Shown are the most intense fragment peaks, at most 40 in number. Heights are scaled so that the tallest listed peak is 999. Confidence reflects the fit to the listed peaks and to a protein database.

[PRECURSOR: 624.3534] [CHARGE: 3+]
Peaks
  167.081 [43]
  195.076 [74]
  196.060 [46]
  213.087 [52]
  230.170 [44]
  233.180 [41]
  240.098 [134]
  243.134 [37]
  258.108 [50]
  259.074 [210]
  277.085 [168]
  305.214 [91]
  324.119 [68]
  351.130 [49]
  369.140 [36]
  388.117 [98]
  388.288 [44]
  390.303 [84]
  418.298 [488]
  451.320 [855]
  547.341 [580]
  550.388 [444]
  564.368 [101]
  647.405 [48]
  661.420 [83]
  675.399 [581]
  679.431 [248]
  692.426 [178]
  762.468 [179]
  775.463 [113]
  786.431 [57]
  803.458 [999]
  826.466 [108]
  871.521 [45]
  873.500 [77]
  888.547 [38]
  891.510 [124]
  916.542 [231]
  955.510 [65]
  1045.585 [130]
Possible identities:
1. [TMTpro]-IEQQIEM[Oxidation]EVK[TMTpro] (0.99)
PTMs: a TMTpro tag on the N-terminus, oxidation on M7 and a TMTpro tag on K10 | Calculated mass: 1870.0367 Da | Precursor error: +0.9 ppm | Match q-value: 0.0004 | Protein: Titin (TTN, A0A9F5I8Y1) | Residues: 3542-3551 | Species: Python bivittatus | Residues whose order the peaks leave open: none
Peaks accounted for:
internal EQ-H2O	240.098
internal IE	243.134
internal EQ	258.108
internal EM[Oxidation]-H2O	259.074
internal EM[Oxidation]	277.085
cleaved tag	305.214
a1	390.303
b1	418.298
y1	451.320
b2	547.341
y2	550.388
a3	647.405
y3-H2O	661.420
b3	675.399
y3	679.431
y4-CH4SO	762.468
a4	775.463
b4-NH3	786.431
b4	803.458
y4	826.466
a5	888.547
y5-CH4SO	891.510
b5	916.542
y5	955.510
b6	1045.585

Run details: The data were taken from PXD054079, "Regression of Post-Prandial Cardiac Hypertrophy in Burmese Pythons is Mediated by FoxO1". The sample was prepared from Python bivittatus. Experimental condition: material: heart ventricle tissue; mixed: pooled feeding timepoints (TMT multiplex). Proteolytic enzyme: trypsin. The instrument in this experiment was Q Exactive HF-X. Peaks come from MaxQuant's processed lists, in which most multiply charged fragments are given as 1+.